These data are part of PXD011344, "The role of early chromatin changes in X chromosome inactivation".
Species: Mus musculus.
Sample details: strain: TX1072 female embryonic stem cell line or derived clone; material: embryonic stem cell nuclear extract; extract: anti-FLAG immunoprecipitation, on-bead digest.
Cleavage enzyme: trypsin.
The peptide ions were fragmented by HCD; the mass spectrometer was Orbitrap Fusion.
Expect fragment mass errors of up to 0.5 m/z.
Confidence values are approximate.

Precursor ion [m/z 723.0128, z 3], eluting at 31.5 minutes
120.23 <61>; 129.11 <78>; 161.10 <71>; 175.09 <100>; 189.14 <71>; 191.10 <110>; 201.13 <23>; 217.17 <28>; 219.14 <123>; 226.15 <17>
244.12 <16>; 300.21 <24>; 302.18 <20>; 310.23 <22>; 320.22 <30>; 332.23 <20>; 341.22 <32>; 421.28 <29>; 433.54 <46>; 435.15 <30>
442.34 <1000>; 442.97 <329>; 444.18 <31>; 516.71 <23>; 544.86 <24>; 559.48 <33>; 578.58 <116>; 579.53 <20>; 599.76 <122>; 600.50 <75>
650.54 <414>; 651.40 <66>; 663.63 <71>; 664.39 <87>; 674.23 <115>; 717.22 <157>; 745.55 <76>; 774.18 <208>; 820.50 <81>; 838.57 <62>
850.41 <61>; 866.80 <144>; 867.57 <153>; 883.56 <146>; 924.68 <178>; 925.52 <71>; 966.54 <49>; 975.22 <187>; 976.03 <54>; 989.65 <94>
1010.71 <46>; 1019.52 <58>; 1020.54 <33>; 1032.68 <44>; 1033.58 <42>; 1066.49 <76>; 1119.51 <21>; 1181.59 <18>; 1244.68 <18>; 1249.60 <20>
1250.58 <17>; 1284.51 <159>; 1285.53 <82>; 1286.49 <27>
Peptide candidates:
- FATDGEGYKPCDPQVIRDR	99%
Molecular formula: C93H143N27O31S
Monoisotopic mass: 2166.0164 Da
Share of listed intensity explained: 69%
Bond coverage: 12 of 18
From protein: Spectrin beta chain, non-erythrocytic 1 (Sptbn1, Q62261)
Residues: 594-612
Species: Mus musculus
What each peak is: 175.09 (y1) | 191.10 (a2) | 201.13 (b2-H2O) | 219.14 (b2) | 302.18 (b3-H2O) | 320.22 (b3) | 435.15 (b4) | 442.34 (y7++) | 442.97 (y11+++) | 578.58 (y15+++) | 599.76 (y10++) | 650.54 (y17+++) | 674.23 (y18+++) | 717.22 (parent-H2O+++) | 745.55 (y12++) | 774.18 (y13++) | 838.57 (y14++) | 866.80 (y15++) | 883.56 (y7) | 924.68 (y16++) | 975.22 (y17++) | 1010.71 (y18++) | 1066.49 (b10) | 1284.51 (b12) | 1285.53 (b12 iso1)